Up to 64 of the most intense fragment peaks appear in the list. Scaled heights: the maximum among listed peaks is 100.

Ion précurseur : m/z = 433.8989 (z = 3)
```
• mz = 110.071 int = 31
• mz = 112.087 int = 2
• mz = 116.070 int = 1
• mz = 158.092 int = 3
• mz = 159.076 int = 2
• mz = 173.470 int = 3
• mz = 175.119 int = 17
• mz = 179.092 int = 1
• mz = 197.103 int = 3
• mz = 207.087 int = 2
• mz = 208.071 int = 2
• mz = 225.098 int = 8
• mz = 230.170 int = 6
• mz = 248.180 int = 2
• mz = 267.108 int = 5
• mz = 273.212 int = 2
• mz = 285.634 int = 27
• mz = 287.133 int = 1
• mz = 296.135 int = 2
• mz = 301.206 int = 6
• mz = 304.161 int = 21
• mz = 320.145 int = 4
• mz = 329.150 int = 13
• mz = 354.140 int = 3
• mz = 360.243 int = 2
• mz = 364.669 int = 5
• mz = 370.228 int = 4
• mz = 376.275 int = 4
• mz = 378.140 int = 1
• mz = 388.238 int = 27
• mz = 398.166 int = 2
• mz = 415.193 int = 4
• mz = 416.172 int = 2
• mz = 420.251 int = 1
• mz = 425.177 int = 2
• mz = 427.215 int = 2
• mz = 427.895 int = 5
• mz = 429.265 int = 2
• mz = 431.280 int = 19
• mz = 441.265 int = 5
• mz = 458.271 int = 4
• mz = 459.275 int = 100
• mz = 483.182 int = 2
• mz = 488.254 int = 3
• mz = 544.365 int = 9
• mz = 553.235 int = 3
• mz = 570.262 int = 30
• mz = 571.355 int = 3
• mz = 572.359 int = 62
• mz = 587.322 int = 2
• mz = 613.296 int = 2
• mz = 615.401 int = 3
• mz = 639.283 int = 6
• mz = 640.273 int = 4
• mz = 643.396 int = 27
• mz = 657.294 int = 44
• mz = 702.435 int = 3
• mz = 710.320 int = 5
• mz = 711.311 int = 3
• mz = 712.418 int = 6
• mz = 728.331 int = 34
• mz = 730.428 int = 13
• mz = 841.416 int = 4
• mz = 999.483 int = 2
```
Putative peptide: (+229.16)-ASALASHEER [very strong]
Intensity explained: 94%; Bonds covered: 8 of 9; Taxon: Chaetomium thermophilum
Peak identities:
```
• mz = 110.071 int = 31 ion = imm(H)
• mz = 112.087 int = 2 ion = imm(R-NH3)
• mz = 116.070 int = 1 ion = unknown
• mz = 158.092 int = 3 ion = y1-NH3
• mz = 159.076 int = 2 ion = SA internal
• mz = 173.470 int = 3 ion = unknown
• mz = 175.119 int = 17 ion = y1
• mz = 179.092 int = 1 ion = unknown
• mz = 197.103 int = 3 ion = SH-CO internal
• mz = 207.087 int = 2 ion = SH-H2O internal
• mz = 208.071 int = 2 ion = unknown
• mz = 225.098 int = 8 ion = SH internal
• mz = 230.170 int = 6 ion = tag ion
• mz = 248.180 int = 2 ion = unknown
• mz = 267.108 int = 5 ion = HE internal
• mz = 273.212 int = 2 ion = a1
• mz = 285.634 int = 27 ion = y4²⁺
• mz = 287.133 int = 1 ion = y2-NH3
• mz = 296.135 int = 2 ion = ASH internal
• mz = 301.206 int = 6 ion = b1
• mz = 304.161 int = 21 ion = y2
• mz = 320.145 int = 4 ion = y5-H2O²⁺
• mz = 329.150 int = 13 ion = y5²⁺
• mz = 354.140 int = 3 ion = SHE internal
• mz = 360.243 int = 2 ion = a2
• mz = 364.669 int = 5 ion = y6²⁺
• mz = 370.228 int = 4 ion = b2-H2O
• mz = 376.275 int = 4 ion = unknown
• mz = 378.140 int = 1 ion = unknown
• mz = 388.238 int = 27 ion = b2
• mz = 398.166 int = 2 ion = unknown
• mz = 415.193 int = 4 ion = y3-H2O
• mz = 416.172 int = 2 ion = y3-NH3
• mz = 420.251 int = 1 ion = unknown
• mz = 425.177 int = 2 ion = ASHE internal
• mz = 427.215 int = 2 ion = unknown
• mz = 427.895 int = 5 ion = parent-H2O³⁺
• mz = 429.265 int = 2 ion = unknown
• mz = 431.280 int = 19 ion = a3
• mz = 441.265 int = 5 ion = b3-H2O
• mz = 458.271 int = 4 ion = unknown
• mz = 459.275 int = 100 ion = b3
• mz = 483.182 int = 2 ion = SHEE internal
• mz = 488.254 int = 3 ion = unknown
• mz = 544.365 int = 9 ion = a4
• mz = 553.235 int = 3 ion = y4-NH3
• mz = 570.262 int = 30 ion = y4
• mz = 571.355 int = 3 ion = unknown
• mz = 572.359 int = 62 ion = b4
• mz = 587.322 int = 2 ion = unknown
• mz = 613.296 int = 2 ion = unknown
• mz = 615.401 int = 3 ion = a5
• mz = 639.283 int = 6 ion = y5-H2O
• mz = 640.273 int = 4 ion = y5-NH3
• mz = 643.396 int = 27 ion = b5
• mz = 657.294 int = 44 ion = y5
• mz = 702.435 int = 3 ion = a6
• mz = 710.320 int = 5 ion = y6-H2O
• mz = 711.311 int = 3 ion = y6-NH3
• mz = 712.418 int = 6 ion = b6-H2O
• mz = 728.331 int = 34 ion = y6
• mz = 730.428 int = 13 ion = b6
• mz = 841.416 int = 4 ion = y7
• mz = 999.483 int = 2 ion = y9
```

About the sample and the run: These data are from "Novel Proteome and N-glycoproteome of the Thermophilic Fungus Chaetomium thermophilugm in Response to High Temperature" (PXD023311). organism=Thermochaetoides thermophila. Sample details: strain: CGMCC 3.17990; material: mycelium; medium: CCM medium; time: 3 days growth; temperature: 30, 50 and 55 °C mixed in one TMT set; fraction: 6. Proteins were digested with trypsin. Instrument and fragmentation method: Q Exactive Plus, HCD.